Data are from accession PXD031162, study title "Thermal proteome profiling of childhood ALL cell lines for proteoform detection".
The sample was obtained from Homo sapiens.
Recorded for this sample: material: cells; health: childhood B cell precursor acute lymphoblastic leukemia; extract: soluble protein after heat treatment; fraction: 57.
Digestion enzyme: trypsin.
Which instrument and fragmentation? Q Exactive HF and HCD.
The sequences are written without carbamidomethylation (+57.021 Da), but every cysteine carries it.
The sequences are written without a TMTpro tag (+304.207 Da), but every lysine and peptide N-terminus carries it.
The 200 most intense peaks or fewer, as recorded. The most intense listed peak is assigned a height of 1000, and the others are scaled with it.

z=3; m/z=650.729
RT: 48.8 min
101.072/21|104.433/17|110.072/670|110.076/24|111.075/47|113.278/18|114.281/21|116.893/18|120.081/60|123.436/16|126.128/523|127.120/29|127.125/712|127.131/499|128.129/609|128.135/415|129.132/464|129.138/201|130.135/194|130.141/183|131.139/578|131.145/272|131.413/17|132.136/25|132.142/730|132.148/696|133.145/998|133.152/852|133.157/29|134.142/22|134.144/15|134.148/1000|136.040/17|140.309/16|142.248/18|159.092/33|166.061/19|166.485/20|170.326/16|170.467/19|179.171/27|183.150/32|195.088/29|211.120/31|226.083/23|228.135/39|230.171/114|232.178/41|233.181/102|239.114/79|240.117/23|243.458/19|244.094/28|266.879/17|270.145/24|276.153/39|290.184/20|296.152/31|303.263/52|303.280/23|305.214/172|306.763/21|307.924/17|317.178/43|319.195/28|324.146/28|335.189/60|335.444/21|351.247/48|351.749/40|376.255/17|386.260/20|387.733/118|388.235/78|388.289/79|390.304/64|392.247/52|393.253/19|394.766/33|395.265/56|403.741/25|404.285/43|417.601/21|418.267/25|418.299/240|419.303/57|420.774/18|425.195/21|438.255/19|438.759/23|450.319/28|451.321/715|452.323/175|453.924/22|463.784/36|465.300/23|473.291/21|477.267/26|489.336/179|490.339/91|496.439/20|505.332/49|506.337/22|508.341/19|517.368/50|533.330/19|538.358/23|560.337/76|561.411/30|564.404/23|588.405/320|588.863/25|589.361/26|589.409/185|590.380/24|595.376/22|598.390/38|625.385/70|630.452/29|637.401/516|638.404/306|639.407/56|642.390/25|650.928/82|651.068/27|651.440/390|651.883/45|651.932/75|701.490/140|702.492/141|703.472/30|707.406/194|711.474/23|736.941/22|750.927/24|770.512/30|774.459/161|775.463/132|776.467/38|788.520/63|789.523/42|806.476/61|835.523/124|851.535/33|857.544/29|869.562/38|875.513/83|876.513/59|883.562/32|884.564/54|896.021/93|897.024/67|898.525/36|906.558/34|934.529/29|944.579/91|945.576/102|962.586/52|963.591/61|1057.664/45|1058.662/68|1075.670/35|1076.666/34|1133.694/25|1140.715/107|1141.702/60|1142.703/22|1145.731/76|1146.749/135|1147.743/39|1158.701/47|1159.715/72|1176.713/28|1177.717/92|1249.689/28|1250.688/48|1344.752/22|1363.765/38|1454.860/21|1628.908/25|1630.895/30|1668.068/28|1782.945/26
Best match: LAVLSSSLTHWK, 99%
PTMs: only the fixed ones | Formula: C78[13C]14H150N18[15N]4O23 | Calculated monoisotopic mass: 1949.1595 Da | Intensity explained: 75% | Cleavages seen: 10 of 11 | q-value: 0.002 | Measured neutral mass: 1949.165 Da | Order taken from the database: none
Fragment matches: 134.148 is reporter, 133.145 is reporter, 133.152 is reporter, 132.142 is reporter, 451.321 is y1, 127.125 is reporter, 132.148 is reporter, 110.072 is imm(H), 128.129 is reporter, 131.139 is reporter, 126.128 is reporter, 637.401 is y2, 127.131 is reporter, 129.132 is reporter, 128.135 is reporter, 588.405 is b3, 638.404 is y2 13C, 131.145 is reporter, 418.299 is b1, 129.138 is reporter, 130.135 is reporter, 589.409 is b3 13C, 130.141 is reporter, 489.336 is b2, 452.323 is y1 13C, 305.214 is whole tag, 774.459 is y3, 701.490 is b4, 775.463 is y3 13C, 387.733 is y3 2+, 945.576 is b7-H2O 13C, 490.339 is b2 13C, 944.579 is b7-H2O, 875.513 is y4, 239.114 is internal-TH, 388.235 is y3 2+ 13C, 390.304 is a1, 788.520 is b5, 963.591 is b7 13C, 876.513 is y4 13C, 419.303 is b1 13C, 639.407 is y2 13C2, 962.586 is b7, 1158.701 is b9-H2O, 111.075 is imm(H) 13C, 1057.664 is b8-H2O, 789.523 is b5 13C, 776.467 is y3 13C2, 1075.670 is b8, 1076.666 is b8 13C, 159.092 is imm(W), 211.120 is internal-TH-CO, 296.152 is internal-HW-CO, 770.512 is b5-H2O, 857.544 is b6-H2O, 127.120 is reporter, 133.157 is reporter, 324.146 is internal-HW, 1249.689 is y8, 1176.713 is b9, 132.136 is reporter, 240.117 is internal-TH 13C, 1344.752 is y9-H2O, 134.142 is reporter, 425.195 is internal-THW, 438.255 is y4 2+, 134.144 is reporter